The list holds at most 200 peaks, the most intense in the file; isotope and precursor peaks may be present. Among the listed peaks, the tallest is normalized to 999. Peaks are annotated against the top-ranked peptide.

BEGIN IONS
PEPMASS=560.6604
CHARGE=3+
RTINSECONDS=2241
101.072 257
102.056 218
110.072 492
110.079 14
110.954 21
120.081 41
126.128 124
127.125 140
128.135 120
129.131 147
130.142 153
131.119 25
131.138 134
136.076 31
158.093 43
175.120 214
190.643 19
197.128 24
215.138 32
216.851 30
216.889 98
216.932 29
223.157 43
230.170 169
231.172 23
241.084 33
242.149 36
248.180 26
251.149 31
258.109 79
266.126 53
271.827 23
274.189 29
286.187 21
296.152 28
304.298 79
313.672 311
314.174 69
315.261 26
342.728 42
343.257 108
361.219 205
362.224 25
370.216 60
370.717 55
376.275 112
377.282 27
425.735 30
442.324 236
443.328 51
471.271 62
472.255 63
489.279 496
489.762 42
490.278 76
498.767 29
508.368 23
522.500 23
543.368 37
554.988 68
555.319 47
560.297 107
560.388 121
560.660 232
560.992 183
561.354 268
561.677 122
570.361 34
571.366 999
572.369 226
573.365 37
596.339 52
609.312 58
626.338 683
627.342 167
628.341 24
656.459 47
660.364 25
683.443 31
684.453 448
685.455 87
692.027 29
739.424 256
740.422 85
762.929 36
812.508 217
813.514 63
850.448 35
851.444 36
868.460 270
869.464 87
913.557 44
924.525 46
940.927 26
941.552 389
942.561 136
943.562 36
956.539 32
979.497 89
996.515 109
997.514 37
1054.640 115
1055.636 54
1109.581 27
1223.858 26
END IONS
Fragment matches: 175.120 (y1 +R), 274.189 (y2 +V), 361.219 (y3 +S), 489.279 (y4 +Q), 626.338 (y5 +H), 313.672 (y5++), 739.424 (y6 +L), 370.216 (y6++), 868.460 (y7 +E), 996.515 (y8 +Q), 498.767 (y8++), 343.257 (b1 +[TMT6plex]-L), 442.324 (b2 +V), 571.366 (b3 +E), 684.453 (b4 +I), 812.508 (b5 +Q), 941.552 (b6 +E), 1054.640 (b7 +L), 158.093 (y1-NH3), 471.271 (y4-H2O), 472.255 (y4-NH3), 609.312 (y5-NH3), 850.448 (y7-H2O), 851.444 (y7-NH3), 425.735 (y7-H2O++), 979.497 (y8-NH3), 489.762 (y8-H2O++), 660.364 (y11-H2O++), 924.525 (b6-NH3), 315.261 (a1), 543.368 (a3), 656.459 (a4), 913.557 (a6), 554.988 (p-NH3+++), 560.660 (p+++), 223.157 (int. LH-CO), 242.149 (int. IQ), 251.149 (int. LH), 258.109 (int. QE), 266.126 (int. HQ), 101.072 (Imm-Q), 102.056 (Imm-E), 110.072 (Imm-H), 230.170 (cleaved tag), 126.128 (tag reporter), 127.125 (tag reporter), 128.135 (tag reporter), 129.131 (tag reporter), 130.142 (tag reporter), 131.138 (tag reporter), 231.172 (cleaved tag iso1), 314.174 (y5++ iso1), 362.224 (y3 iso1), 370.717 (y6++ iso1), 443.328 (b2 iso1), 490.278 (y4 iso1), 555.319 (p-NH3+++ iso1), 560.992 (p+++ iso1), 572.369 (b3 iso1), 627.342 (y5 iso1), 628.341 (y5 iso2), 685.455 (b4 iso1), 740.422 (y6 iso1), 813.514 (b5 iso1), 869.464 (y7 iso1), 942.561 (b6 iso1), 943.562 (b6 iso2), 997.514 (y8 iso1), 1055.636 (b7 iso1)
Candidate: [TMT6plex]-LVEIQELHQSVR
Est. probability: 99%
Matched intensity: 85%
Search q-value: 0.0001
Protein: Coiled-coil domain-containing protein 22 (Ccdc22, P86182)
Protein's organism: Rattus norvegicus

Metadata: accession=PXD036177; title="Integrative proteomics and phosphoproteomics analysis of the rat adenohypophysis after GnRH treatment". Sample: Rattus norvegicus. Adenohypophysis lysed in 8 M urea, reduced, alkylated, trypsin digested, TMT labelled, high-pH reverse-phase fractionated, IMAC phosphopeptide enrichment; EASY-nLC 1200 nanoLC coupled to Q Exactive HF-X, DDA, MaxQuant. Sample details: material: adenohypophysis; multiplexed conditions: negative control and GnRH (gonadorelin) treated. For digestion, trypsin was used. Fragmentation | HCD.